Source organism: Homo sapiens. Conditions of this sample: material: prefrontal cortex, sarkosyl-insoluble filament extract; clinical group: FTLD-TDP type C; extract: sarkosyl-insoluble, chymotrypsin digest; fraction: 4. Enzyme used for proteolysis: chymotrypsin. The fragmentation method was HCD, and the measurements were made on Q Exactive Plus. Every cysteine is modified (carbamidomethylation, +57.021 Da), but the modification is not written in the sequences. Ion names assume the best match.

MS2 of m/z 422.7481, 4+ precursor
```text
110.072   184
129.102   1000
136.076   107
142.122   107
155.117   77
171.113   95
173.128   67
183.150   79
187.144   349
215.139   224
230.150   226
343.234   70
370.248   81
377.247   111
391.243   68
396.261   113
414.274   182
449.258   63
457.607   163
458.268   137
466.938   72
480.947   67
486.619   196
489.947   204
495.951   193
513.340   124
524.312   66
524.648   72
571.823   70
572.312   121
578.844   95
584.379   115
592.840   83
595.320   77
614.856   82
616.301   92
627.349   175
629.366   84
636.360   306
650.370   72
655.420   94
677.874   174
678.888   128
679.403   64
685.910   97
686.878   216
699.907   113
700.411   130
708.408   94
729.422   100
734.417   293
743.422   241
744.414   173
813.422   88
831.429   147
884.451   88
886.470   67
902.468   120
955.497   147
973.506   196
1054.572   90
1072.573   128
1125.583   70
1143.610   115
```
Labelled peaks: 187.14 (a2), 215.14 (b2), 343.23 (b3), 370.25 (internal-KAVA), 396.26 (b4-H2O), 414.27 (b4), 449.26 (y14+++), 466.94 (b14+++), 495.95 (b15+++), 513.34 (b5), 584.38 (b6), 650.37 (b13++), 655.42 (b7), 699.91 (b14++), 700.41 (b14++ isotope), 734.42 (b15-H2O++), 743.42 (b15++)
Possible peptides:
1. ITKAVAASKERSGVSLA | confident
Modified residues: none | Theoretical neutral mass: 1686.9628 Da | Cleavages seen: 9 of 16 | Measured neutral mass: 1686.963 Da | Cleavage: one end was not made by the enzyme